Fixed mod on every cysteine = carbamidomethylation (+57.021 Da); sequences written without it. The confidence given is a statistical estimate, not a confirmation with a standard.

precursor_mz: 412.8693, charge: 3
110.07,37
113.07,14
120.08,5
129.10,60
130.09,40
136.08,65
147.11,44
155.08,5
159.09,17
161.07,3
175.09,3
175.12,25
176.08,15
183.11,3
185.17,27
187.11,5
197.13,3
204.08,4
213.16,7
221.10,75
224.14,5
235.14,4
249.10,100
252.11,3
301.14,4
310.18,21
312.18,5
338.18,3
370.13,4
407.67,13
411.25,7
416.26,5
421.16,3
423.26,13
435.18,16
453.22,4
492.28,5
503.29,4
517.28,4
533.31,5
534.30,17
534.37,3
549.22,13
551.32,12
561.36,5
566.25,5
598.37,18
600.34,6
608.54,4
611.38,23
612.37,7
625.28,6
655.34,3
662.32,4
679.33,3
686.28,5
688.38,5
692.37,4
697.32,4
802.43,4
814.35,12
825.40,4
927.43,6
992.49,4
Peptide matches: {"(pyro)-QHWNHQLYK": 0.99}
Modifications: cyclisation to pyroglutamate on the N-terminus; Precursor error: +2.0 ppm; Matched intensity: 68%; From protein: Cytoplasmic dynein 2 heavy chain 1 (DYNC2H1, Q8NCM8); Position in protein: 747-755; Observed mass: 1235.586 Da; Residues the ladder does not order: Q1-H2
Peak identities:
m/z 249.10: b2
m/z 221.10: a2
m/z 136.08: immonium Y
m/z 129.10: y1-H2O
m/z 147.11: y1
m/z 130.09: y1-NH3
m/z 110.07: immonium H
m/z 310.18: y2
m/z 159.09: immonium W
m/z 534.30: y4-NH3
m/z 435.18: b3
m/z 423.26: y3
m/z 549.22: b4
m/z 407.67: b6++
m/z 551.32: y4
m/z 814.35: b6
m/z 927.43: b7
m/z 686.28: b5
m/z 566.25: internal-WNHQ
m/z 688.38: y5
m/z 533.31: y4-H2O
m/z 802.43: y6
m/z 252.11: internal-NH

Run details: Sample from Homo sapiens. Digestion of the proteins employed trypsin. Fragmented using HCD.